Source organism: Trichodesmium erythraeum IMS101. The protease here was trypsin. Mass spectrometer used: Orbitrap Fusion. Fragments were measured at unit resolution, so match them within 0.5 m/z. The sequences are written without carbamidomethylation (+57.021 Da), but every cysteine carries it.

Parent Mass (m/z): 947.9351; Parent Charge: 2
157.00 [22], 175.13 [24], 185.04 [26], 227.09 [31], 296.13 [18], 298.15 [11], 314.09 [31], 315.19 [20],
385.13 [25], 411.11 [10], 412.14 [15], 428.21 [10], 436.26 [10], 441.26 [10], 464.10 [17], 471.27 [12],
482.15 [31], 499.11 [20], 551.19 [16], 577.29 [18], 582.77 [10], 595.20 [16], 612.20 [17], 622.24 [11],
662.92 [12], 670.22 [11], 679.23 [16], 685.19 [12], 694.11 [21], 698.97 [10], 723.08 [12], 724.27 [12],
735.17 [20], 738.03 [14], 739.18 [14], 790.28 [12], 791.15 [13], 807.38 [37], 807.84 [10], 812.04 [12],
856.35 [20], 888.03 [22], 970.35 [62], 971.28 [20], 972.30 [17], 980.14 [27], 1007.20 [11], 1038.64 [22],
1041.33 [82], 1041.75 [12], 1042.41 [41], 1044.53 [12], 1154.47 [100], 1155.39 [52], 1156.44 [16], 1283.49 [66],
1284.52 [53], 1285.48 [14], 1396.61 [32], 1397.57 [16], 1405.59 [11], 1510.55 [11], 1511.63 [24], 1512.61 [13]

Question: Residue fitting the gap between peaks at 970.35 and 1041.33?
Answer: A difference of 70.98 is observed; it matches alanine (A), residue mass 71.04.

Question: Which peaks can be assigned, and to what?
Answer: 175.13 y1, 551.19 y4, 679.23 y5, 807.38 y6, 970.35 y7, 1041.33 y8, 1154.47 y9, 1283.49 y10, 1396.61 y11, 698.97 y11 2+, 1510.55 y12, 185.04 b2, 314.09 b3, 385.13 b4, 499.11 b5, 612.20 b6, 790.28 y6-NH3, 296.13 b3-H2O, 482.15 b5-NH3, 595.20 b6-NH3, 471.27 a5, 157.00 a2 or y1-H2O, 971.28 y7 isotope, 1155.39 y9 isotope, 1284.52 y10 isotope, 1397.57 y11 isotope

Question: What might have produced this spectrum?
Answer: SPEANLELAYQQTCDR
Confidence: firm, 99%